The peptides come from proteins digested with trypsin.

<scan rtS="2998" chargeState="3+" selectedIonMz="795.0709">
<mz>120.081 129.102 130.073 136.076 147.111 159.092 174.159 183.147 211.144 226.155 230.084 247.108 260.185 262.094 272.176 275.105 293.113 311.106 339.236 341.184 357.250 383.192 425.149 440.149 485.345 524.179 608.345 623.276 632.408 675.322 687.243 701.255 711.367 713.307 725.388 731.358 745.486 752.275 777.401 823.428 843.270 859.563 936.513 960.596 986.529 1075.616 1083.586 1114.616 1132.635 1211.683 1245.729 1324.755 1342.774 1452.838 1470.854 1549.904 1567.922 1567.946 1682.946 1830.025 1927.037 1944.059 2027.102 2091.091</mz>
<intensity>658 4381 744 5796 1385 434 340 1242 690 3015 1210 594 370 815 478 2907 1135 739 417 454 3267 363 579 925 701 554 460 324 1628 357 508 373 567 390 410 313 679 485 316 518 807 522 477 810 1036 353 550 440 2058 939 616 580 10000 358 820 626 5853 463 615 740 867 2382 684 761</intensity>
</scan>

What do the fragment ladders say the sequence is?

Precursor at m/z 795.0709 and 3+, hence neutral mass 2382.191 Da.

Reading from the C-terminal end, the y series starts at water plus a proton (19.018):
y1 147.111: +128.093 = K
y3 357.250: +210.139 = maybe L/I + P; order not shown
y4 485.345: +128.095 = K
y5 632.408: +147.063 = F
y ion 960.596: +328.188 = an open gap
y ion 1075.616: +115.020 = D
y ion 1132.635: +57.019 = G
y ion 1245.729: +113.094 = L/I
y ion 1342.774: +97.045 = P
y ion 1470.854: +128.080 = K
y ion 1567.922: +97.068 = P
y ion 1682.946: +115.024 = D
y ion 1830.025: +147.079 = F
y ion 1944.059: +114.034 = N
y ion 2091.091: +147.032 = M(+15.99)
From the final y ion to the whole peptide (MH+): 292.11 = maybe E + Y; order not shown

b fragments, read from the N-terminus, starting with one proton (1.007):
b2 293.113: +292.106 = maybe E + Y; order not shown
b3 440.149: +147.036 = M(+15.99)
b5 701.255: +261.106 = maybe F + N; order not shown

Partial sequence: [292.106]M(ox)NFDPKPLGD[328.188]FK[210.139]K. L is written for L/I.

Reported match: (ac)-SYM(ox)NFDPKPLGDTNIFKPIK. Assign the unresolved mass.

(ac)-SY accounts for the 292.106 gap (calc. 292.106).
TNI accounts for the 328.188 gap (calc. 328.175).
PI accounts for the 210.139 gap (calc. 210.137).
The peptide's calculated mass is 2382.193 Da.

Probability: 99%
Identified fragments: 120.081 imm F | 129.102 y1-18 | 136.076 imm Y | 147.111 y1 | 183.147 internal-PL-28 | 211.144 internal-PL | 226.155 internal-PK | 275.105 b2-18 | 293.113 b2 | 311.106 internal-YM(ox) | 339.236 y3-18 | 341.184 internal-DPK | 357.250 y3 | 383.192 internal-PLGD | 425.149 internal-YM(ox)N | 440.149 b3 | 485.345 y4 | 524.179 internal-M(ox)NFD | 608.345 internal-PKPLGD | 632.408 y5 | 701.255 b5 | 960.596 y8 | 1075.616 y9 | 1114.616 y10-18 | 1132.635 y10 | 1245.729 y11 | 1324.755 y12-18 | 1342.774 y12 | 1470.854 y13 | 1549.904 y14-18 | 1567.922 y14 | 1682.946 y15 | 1830.025 y16 | 1927.037 y17-17 | 1944.059 y17 | 2027.102 y18-64 | 2091.091 y18